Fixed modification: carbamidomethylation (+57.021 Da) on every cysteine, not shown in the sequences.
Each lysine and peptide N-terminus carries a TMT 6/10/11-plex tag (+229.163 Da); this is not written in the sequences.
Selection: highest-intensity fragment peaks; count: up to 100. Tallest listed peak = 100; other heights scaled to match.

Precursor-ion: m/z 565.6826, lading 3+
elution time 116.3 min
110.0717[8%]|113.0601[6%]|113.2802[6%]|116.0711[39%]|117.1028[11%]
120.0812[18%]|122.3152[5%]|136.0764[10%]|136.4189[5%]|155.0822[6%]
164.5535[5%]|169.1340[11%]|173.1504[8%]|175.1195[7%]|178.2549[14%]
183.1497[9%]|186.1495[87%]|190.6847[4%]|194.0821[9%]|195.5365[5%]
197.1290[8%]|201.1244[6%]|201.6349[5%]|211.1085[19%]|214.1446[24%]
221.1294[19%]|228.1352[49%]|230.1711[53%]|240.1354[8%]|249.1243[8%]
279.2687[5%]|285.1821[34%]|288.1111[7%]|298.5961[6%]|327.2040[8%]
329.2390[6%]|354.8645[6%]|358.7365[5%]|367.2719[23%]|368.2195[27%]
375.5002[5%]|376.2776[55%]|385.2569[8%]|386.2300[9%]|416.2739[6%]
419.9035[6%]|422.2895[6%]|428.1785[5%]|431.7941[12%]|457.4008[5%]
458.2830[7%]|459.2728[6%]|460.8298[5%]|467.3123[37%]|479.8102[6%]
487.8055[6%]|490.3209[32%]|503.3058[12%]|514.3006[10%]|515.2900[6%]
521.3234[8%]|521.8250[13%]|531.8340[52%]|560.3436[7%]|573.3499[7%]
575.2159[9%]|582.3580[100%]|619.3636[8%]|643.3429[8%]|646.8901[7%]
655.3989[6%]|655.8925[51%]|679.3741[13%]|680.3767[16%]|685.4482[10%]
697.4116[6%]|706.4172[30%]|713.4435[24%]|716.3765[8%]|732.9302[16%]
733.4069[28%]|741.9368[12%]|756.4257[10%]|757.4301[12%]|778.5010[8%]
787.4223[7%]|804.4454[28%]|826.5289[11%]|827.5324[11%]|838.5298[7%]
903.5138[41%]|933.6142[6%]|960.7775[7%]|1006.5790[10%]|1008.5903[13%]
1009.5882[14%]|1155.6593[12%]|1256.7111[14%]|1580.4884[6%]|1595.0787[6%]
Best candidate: VSSPLLILEEPIR 0.90
Formula: C75[13C]4H136N17[15N]O22
Calculated mass: 1694.0181 Da
Mass error: +4.6 ppm
Matched intensity: 12%
Cleavages seen: 10 of 12
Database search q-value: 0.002
Observed mass: 1694.026 Da
Ions assigned: y1 = 175.1195, intact tag = 230.1711, b1 = 329.2390, y3 = 385.2569, b2 = 416.2739, b3 = 503.3058, y4 = 514.3006, y5 = 643.3429, a5 = 685.4482, b5 = 713.4435, y6 = 756.4257, b6 = 826.5289, b6 iso1 = 827.5324

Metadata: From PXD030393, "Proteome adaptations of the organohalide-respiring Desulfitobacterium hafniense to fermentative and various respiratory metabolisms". Sample: Desulfitobacterium hafniense DCB-2. Recorded for this sample: strain: DCB-2; material: cells; extract: OFF-Gel peptide fraction; fraction: 02. The proteins underwent trypsin digestion. Acquisition details: instrument Orbitrap Fusion Lumos, fragmentation HCD.